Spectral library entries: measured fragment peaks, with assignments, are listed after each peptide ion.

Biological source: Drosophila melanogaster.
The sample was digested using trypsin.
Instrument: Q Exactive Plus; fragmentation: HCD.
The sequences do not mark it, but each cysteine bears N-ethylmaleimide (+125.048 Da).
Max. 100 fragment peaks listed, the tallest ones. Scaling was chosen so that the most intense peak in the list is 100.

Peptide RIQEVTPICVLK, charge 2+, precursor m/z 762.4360
110.072 → 12
120.081 → 15
129.103 → 42 y1-H2O
130.087 → 21 y1-NH3
136.076 → 28
137.117 → 10
147.113 → 43 y1
155.127 → 8
157.097 → 7
157.134 → 4
159.077 → 4
159.113 → 4
167.082 → 4
169.134 → 4
171.113 → 4
175.108 → 7
175.119 → 8
183.149 → 6
185.092 → 12
185.128 → 10
185.165 → 14
187.144 → 5
197.129 → 8
199.181 → 25
201.070 → 17
201.123 → 4
203.103 → 7
204.135 → 12
211.144 → 5
213.160 → 11
215.139 → 32
216.098 → 4
225.123 → 5
227.176 → 11
228.135 → 5
231.088 → 4
233.165 → 4
242.150 → 4
243.134 → 44
244.093 → 5
244.165 → 5
249.160 → 9
252.180 → 8 b2-H2O
260.197 → 30 y2
280.165 → 5
310.213 → 5
330.145 → 9
338.208 → 12
348.155 → 12
355.198 → 4
356.219 → 12
359.266 → 5 y3
376.223 → 7
403.730 → 7 b7-H2O 2+
412.735 → 4 b7 2+
419.230 → 5
439.202 → 6 internal PIC
447.225 → 7
469.278 → 5 b8 2+
518.262 → 4
519.769 → 17
527.293 → 4 b4
583.305 → 10 b9 2+
587.325 → 6 y4
626.363 → 6 b5
659.325 → 7
659.874 → 4
660.375 → 6
662.326 → 21
667.888 → 7
682.919 → 4
727.410 → 20 b6
740.927 → 4
753.926 → 9 precursor-NH3 2+
754.359 → 7
754.423 → 9 precursor-NH3 2+ 13C
764.361 → 10
764.456 → 100
781.416 → 7
789.430 → 7
797.460 → 5 y6
806.393 → 13
826.421 → 4
835.401 → 4
877.429 → 22
937.548 → 18 b8
974.532 → 8
976.497 → 12
1006.572 → 5
1033.549 → 7
1034.553 → 7
1038.529 → 26
1139.553 → 7
1165.606 → 13 b9
1167.574 → 7
1226.595 → 5
1236.683 → 7 a10
1264.674 → 16 b10
1323.644 → 8
1377.756 → 14 b11
Estimated probability: 0.99

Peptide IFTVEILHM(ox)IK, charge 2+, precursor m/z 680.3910
97.238 → 4
97.241 → 5
101.072 → 7
110.072 → 18 imm. H
118.400 → 5
120.081 → 55 imm. F
128.107 → 8
129.102 → 13 y1-H2O
130.086 → 7 y1-NH3
136.076 → 24
137.117 → 7
147.113 → 15 y1
155.127 → 5
157.134 → 4
158.093 → 9
166.061 → 12
169.134 → 5
173.129 → 19
175.119 → 8
185.128 → 13
186.088 → 12
187.144 → 4
197.128 → 4
199.144 → 9
199.181 → 9
201.124 → 17
202.082 → 12
215.139 → 5
219.160 → 13
226.119 → 7
227.176 → 7
229.119 → 6
233.132 → 13
233.165 → 59 a2
234.124 → 17
242.150 → 4
243.134 → 4
247.155 → 38
249.124 → 7
249.171 → 6
260.197 → 5 y2
261.126 → 5
261.160 → 32 b2
265.166 → 8
275.150 → 26
277.118 → 11
293.161 → 22
330.166 → 6 internal TVE
333.156 → 12
344.197 → 16 b3-H2O
362.207 → 18 b3
407.233 → 10 y3
415.271 → 5
443.269 → 5 b4-H2O
462.199 → 9
477.235 → 5 internal FTVE
499.791 → 4 y8 2+
533.307 → 13
541.308 → 5 y9-H2O 2+
544.290 → 19 y4
550.313 → 22 y9 2+
572.308 → 5 b5-H2O
590.318 → 6 b5
592.832 → 7
593.333 → 8
593.378 → 5 y5-CH4SO
601.838 → 8
613.369 → 6
614.842 → 7 y10-H2O 2+
623.847 → 16 y10 2+
630.394 → 5
639.386 → 5
648.390 → 9 precursor-CH4SO 2+
657.375 → 18 y5
670.379 → 9
670.880 → 10
671.384 → 13 precursor-H2O 2+
700.399 → 8
706.460 → 7 y6-CH4SO
739.413 → 4
740.410 → 4
759.431 → 13
770.459 → 15 y6
787.431 → 28
835.504 → 10 y7-CH4SO
881.492 → 5 y7-H2O
899.502 → 32 y7
910.509 → 4
968.562 → 4
986.570 → 5
997.545 → 10
998.568 → 15 y8
1029.558 → 17
1035.621 → 16 y9-CH4SO
1065.608 → 100
1081.606 → 9 y9-H2O
1099.619 → 31 y9
1101.594 → 15
1136.527 → 8
1176.627 → 10
Estimated probability: 0.99

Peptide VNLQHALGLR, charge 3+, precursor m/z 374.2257
84.045 → 7 imm. Q-NH3
86.097 → 54 imm. L/I
87.056 → 4 imm. N
88.040 → 4
88.273 → 2
91.058 → 4
97.238 → 6
97.242 → 5
101.071 → 21 imm. Q
110.072 → 36 imm. H
117.103 → 6
120.081 → 4
127.087 → 4
131.118 → 11
141.102 → 3
143.118 → 3
157.133 → 3
158.093 → 3 y1-NH3
169.097 → 24
175.119 → 25 y1
183.113 → 9
186.124 → 6 a2
197.092 → 22 b2-NH3
199.181 → 4
200.140 → 47 internal NL-CO
209.103 → 6 internal HA
211.108 → 7
214.119 → 33 b2
221.103 → 4
225.123 → 8
228.134 → 24 internal NL
242.150 → 17 internal LQ
245.161 → 3
248.114 → 3
249.098 → 11
252.134 → 2
266.124 → 3 internal QH
285.010 → 4
287.007 → 14
288.150 → 2 b5-NH3 2+
288.203 → 3 y2
294.120 → 2
309.672 → 3
320.135 → 5
322.140 → 3
327.202 → 3 b3
328.198 → 3 y3-NH3
329.850 → 4
333.706 → 78 y6 2+
337.162 → 2 internal QHA
338.182 → 2
339.166 → 6
345.225 → 47 y3
355.070 → 12
356.193 → 13 internal NLQ
357.067 → 42
359.218 → 4
361.198 → 3
366.214 → 2
368.549 → 3 precursor-NH3 3+
379.209 → 10 internal LQH
388.730 → 38
389.222 → 31 y7-NH3 2+
397.735 → 14 y7 2+
402.728 → 9
433.219 → 3
436.758 → 14
438.761 → 2
450.758 → 5
454.278 → 48 y8 2+
458.278 → 3
458.309 → 45 y4
459.199 → 2
459.270 → 31
465.258 → 4
476.227 → 3
485.268 → 5
492.294 → 2
493.252 → 7 internal NLQH
493.780 → 5
494.274 → 19
502.786 → 98 y9-NH3 2+
511.299 → 91 y9 2+
516.290 → 2
516.784 → 7
529.306 → 3
529.346 → 71 y5
539.334 → 2
547.263 → 5
564.289 → 4
632.373 → 3
649.375 → 3 y6-NH3
660.344 → 2
666.405 → 100 y6
666.465 → 2
677.371 → 2
777.434 → 9 y7-NH3
779.443 → 3
794.463 → 36 y7
804.445 → 2
Estimated probability: 0.99

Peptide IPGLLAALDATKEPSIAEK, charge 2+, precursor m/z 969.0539
136.076 → 24
137.117 → 13
147.113 → 22 y1
171.113 → 12 internal GL
175.119 → 17
180.102 → 15
183.150 → 18 a2
185.128 → 36 internal LA
201.124 → 32 internal SI
211.144 → 21 b2
213.160 → 10
223.731 → 13
227.103 → 12 internal EP
229.118 → 12 internal LD
235.119 → 11
237.124 → 11
244.166 → 17
252.180 → 15
258.145 → 17 y2-H2O
268.166 → 46 b3
272.159 → 14 internal SIA
272.172 → 23
276.156 → 25 y2
285.127 → 12
286.140 → 14
303.138 → 18
347.193 → 55 y3
353.255 → 41 a4
381.250 → 73 b4
405.212 → 14
452.287 → 44 internal PGLLA
466.339 → 16 a5
494.334 → 34 b5
523.324 → 35 internal PGLLAA
537.377 → 13 a6
553.334 → 54
565.372 → 31 b6
636.409 → 60 b7
644.362 → 100 y6
662.352 → 17
681.393 → 12
692.876 → 10
704.371 → 10
740.427 → 13
749.495 → 26 b8
773.406 → 30 y7
778.933 → 16 y15 2+
819.440 → 11
820.444 → 11
828.465 → 17
831.477 → 10 b17 2+
836.104 → 11
836.442 → 9
836.775 → 18
863.984 → 37 y17 2+
864.522 → 33 b9
889.477 → 13
896.001 → 21 b18 2+
901.499 → 25 y8
903.502 → 9 y18-H2O 2+
905.505 → 10
912.511 → 98 y18 2+
928.413 → 10
935.560 → 12 b10
959.511 → 21
960.060 → 29
960.553 → 43
961.467 → 10
962.434 → 10
970.830 → 35
987.006 → 11
991.523 → 20
995.525 → 10
1002.550 → 34 y9
1018.595 → 10 b11-H2O
1073.583 → 48 y10
1092.576 → 20
1120.062 → 20
1153.597 → 13
1164.700 → 13 b12
1188.614 → 68 y11
1220.636 → 18
1253.653 → 14
1260.647 → 14
1271.664 → 14
1293.743 → 45 b13
1301.699 → 52 y12
1326.630 → 12
1361.662 → 13
1372.734 → 58 y13
1443.769 → 65 y14
1446.750 → 10
1535.742 → 14
1556.860 → 23 y15
1577.733 → 11
1590.915 → 19 b16
1634.808 → 12
1662.949 → 12
1689.794 → 9
1726.969 → 13 y17
Estimated probability: 0.99

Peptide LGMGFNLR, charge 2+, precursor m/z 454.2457
63.327 → 2
63.329 → 3
63.331 → 2
67.370 → 2
70.066 → 3
72.082 → 11
74.061 → 2
84.045 → 5
86.097 → 100 imm. L/I
86.123 → 1
88.266 → 2
90.095 → 1
97.239 → 1
101.071 → 2
102.056 → 3
104.053 → 43 imm. M
110.072 → 4
113.071 → 2
120.081 → 5 imm. F
129.103 → 1
137.117 → 3
143.118 → 7 a2
155.127 → 1
159.092 → 1
161.075 → 3 internal GM-CO
171.113 → 16 b2
175.087 → 1
175.119 → 4 y1
185.128 → 1
187.144 → 12
189.070 → 3 internal GM
215.139 → 2
228.135 → 1 internal NL
257.132 → 1
270.170 → 2
283.141 → 1
288.203 → 1 y2
304.161 → 1
345.190 → 2
360.679 → 1 y6-NH3 2+
369.192 → 5 y6 2+
402.246 → 4 y3
406.699 → 5
437.260 → 6
445.240 → 2 precursor-H2O 2+
468.260 → 2
499.740 → 1
539.336 → 2
549.315 → 8 y4
562.247 → 1
567.328 → 3
573.274 → 2
606.336 → 39 y5
675.332 → 3
737.377 → 15 y6
794.398 → 30 y7
812.392 → 2
Estimated probability: 0.99

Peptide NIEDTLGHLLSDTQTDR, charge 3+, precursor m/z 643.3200
136.076 → 7
137.117 → 6
141.102 → 7
155.118 → 10
155.127 → 5
157.134 → 2
159.092 → 2
165.102 → 12
171.149 → 5
173.129 → 12 internal LS-CO
175.119 → 12 y1
183.113 → 14 internal LS-H2O
185.128 → 5
185.165 → 4
187.144 → 7 internal TL-CO
195.088 → 3 internal GH
199.144 → 5
199.181 → 3
200.140 → 100 a2
201.069 → 4
201.124 → 12 internal LS
203.118 → 11
211.108 → 3 b2-NH3
213.160 → 3
215.139 → 5 internal TL
226.119 → 3
228.135 → 24 b2
229.119 → 4
233.129 → 3
243.134 → 3 internal IE
251.122 → 10 y4-H2O 2+
259.108 → 6
261.124 → 3
268.211 → 3
276.134 → 28
291.236 → 3
308.172 → 3 internal LGH
346.125 → 4 internal EDT
357.177 → 5 b3
358.107 → 3
375.203 → 8
391.194 → 3 y3
475.359 → 3
504.277 → 4
519.251 → 3 y4
570.870 → 9
593.297 → 10 y10 2+
608.630 → 4
614.388 → 6
617.363 → 5
620.301 → 15 y5
621.807 → 8 y11 2+
625.295 → 4
631.967 → 4
635.279 → 3
637.329 → 2
653.289 → 8
671.899 → 5
678.351 → 5 y12 2+
680.371 → 3
687.508 → 3
722.397 → 3
722.893 → 6
728.442 → 11
728.874 → 12 y13 2+
730.446 → 4
735.327 → 6 y6
748.362 → 4
766.373 → 7
766.926 → 3
777.383 → 4 y14-H2O 2+
777.976 → 10
786.387 → 22 y14 2+
802.536 → 6
822.360 → 27 y7
824.440 → 9
827.510 → 12
829.466 → 3
829.960 → 5
832.898 → 4
841.903 → 29 y15-H2O 2+
850.908 → 81 y15 2+
859.493 → 3
879.456 → 6
880.471 → 3
889.958 → 3
907.448 → 4 y16 2+
912.442 → 15
915.622 → 5
935.443 → 26 y8
975.570 → 3
1048.527 → 17 y9
1081.513 → 3
1087.548 → 10
1140.735 → 12
1185.588 → 3 y10
1227.765 → 3
1242.607 → 7 y11
1342.796 → 5
1455.878 → 3
Estimated probability: 0.99